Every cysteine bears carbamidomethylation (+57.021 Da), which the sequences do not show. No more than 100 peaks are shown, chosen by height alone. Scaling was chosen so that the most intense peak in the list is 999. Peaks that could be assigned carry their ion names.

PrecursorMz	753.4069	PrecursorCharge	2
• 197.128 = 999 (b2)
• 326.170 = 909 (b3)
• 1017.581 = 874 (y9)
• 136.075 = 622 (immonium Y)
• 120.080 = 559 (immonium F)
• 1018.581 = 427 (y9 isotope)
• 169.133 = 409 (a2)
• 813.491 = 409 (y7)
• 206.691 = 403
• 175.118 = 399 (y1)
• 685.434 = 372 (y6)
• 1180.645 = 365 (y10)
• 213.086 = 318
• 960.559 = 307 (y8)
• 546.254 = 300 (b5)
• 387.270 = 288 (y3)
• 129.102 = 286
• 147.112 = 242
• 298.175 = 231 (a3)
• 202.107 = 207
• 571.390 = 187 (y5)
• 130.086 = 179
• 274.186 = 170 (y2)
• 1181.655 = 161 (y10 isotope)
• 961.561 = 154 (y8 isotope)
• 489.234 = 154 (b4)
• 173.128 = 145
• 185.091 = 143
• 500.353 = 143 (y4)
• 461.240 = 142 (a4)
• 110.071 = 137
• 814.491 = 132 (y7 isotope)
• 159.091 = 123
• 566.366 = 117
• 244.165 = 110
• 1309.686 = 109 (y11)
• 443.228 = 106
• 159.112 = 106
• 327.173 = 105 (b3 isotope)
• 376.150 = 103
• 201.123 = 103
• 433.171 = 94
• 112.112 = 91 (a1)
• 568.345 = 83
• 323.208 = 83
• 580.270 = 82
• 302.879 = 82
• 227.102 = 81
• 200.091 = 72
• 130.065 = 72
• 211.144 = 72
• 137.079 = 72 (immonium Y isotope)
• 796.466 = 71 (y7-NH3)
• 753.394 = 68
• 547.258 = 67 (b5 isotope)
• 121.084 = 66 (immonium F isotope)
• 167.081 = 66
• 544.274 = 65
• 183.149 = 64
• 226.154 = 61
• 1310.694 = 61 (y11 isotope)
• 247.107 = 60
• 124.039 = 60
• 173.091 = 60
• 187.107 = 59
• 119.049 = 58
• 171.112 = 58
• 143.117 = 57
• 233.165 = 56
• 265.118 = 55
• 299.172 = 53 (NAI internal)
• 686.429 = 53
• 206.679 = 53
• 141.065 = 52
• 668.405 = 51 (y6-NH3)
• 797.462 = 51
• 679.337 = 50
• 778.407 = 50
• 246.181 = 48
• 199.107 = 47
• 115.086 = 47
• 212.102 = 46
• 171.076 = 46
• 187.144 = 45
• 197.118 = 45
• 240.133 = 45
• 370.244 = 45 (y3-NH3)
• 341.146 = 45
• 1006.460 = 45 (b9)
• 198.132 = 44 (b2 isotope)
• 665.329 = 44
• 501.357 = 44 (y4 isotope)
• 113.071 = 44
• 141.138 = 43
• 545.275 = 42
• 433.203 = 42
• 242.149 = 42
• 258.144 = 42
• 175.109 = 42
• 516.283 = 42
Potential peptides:
  [Delta:H(2)C(2)]-LGEYGFQNAILVR, tentative, 45%
  [Delta:H(2)C(2)]-LGEYGFQNALIVR, tentative, 45%
Mass alone cannot separate the I and L versions.
Observed mass: 1504.799 Da

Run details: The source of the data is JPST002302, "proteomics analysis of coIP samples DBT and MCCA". The material is from Mus musculus. Digestion of the proteins employed trypsin. Tandem mass spectra were obtained on Q Exactive by means of HCD fragmentation.